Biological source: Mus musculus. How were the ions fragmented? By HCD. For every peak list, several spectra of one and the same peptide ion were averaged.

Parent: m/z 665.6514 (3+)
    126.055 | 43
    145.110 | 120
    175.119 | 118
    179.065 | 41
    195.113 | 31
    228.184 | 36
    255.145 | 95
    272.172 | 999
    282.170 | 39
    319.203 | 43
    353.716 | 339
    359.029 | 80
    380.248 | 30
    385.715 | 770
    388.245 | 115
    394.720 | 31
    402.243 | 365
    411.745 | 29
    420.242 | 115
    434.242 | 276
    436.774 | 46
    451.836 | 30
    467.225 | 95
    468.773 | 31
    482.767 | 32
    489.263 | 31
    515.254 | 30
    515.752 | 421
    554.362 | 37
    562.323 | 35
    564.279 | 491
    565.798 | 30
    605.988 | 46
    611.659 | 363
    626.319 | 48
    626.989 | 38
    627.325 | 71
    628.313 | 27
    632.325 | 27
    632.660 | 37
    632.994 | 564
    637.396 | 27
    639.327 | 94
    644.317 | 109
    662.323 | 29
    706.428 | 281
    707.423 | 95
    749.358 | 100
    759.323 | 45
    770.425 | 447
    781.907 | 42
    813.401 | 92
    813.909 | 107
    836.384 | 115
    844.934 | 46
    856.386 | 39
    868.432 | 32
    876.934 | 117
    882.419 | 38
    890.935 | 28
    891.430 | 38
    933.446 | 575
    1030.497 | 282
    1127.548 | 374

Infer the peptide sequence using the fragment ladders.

Given a precursor m/z of 665.6514 and a charge of 3+, the neutral mass equals 1993.932 Da.

y ladder, starting at 19.018 for water plus a proton, read from the C-terminus:
y1 175.119: +156.101 = R
y2 272.172: +97.053 = P
y4 515.254: +243.082 = a gap that could be D + Q, or E + N, or G + W
y5 662.323: +147.069 = F
y6 749.358: +87.035 = S
y7 836.384: +87.026 = S
y8 933.446: +97.062 = P
y9 1030.497: +97.051 = P
y10 1127.548: +97.051 = P
Spacing between the final y ion and MH+: 867.39 = a gap (residues unknown)

b series read N-terminus first; origin at a proton (1.007):
b1 282.170: +281.163 = H with the terminal +144.10
b2 554.362: +272.192 = K(+144.10)

Given the precursor mass, the b ion at 554.362 and the y ion at 1127.548 break bonds that are 314.04 apart: a gap (residues unknown)

Reading, N- to C-terminus: [iTRAQ4plex]-HK[iTRAQ4plex]<314.04>PPPSSF<243.082>PR (unresolved stretches are given as masses).

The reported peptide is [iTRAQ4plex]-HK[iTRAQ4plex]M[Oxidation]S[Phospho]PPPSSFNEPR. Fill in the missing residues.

Gap 314.04 -> M[Oxidation]S[Phospho] (314.034)
Gap 243.082 -> NE (243.086)
The peptide's calculated mass is 1993.932 Da.

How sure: 99%
What each peak is:
| m/z | ion |
|---|---|
| 272.172 | y2 |
| 385.715 | b4-H3PO4 2+ |
| 933.446 | y8 |
| 632.994 | prec-H3PO4 3+ |
| 564.279 | y10 2+ |
| 770.425 | b4-H3PO4 |
| 515.752 | y9 2+ |
| 1127.548 | y10 |
| 1030.497 | y9 |
| 434.242 | b5-H3PO4 2+ |
| 145.110 | cleaved tag |
| 175.119 | y1 |
| 836.384 | y7 |
| 420.242 | int(K[iTRAQ4plex]M[Oxidation]) |
| 644.317 | y5-H2O |
| 813.909 | b12-H3PO4 2+ isotope |
| 749.358 | y6 |
| 467.225 | y8 2+ |
| 255.145 | y2-NH3 |
| 813.401 | b12-H3PO4 2+ |
| 282.170 | b1 |
| 554.362 | b2 |
| 482.767 | b6-H3PO4 2+ |
| 195.113 | int(PP) |
| 515.254 | y4 |
| 662.323 | y5 |
| 637.396 | b3-CH4SO |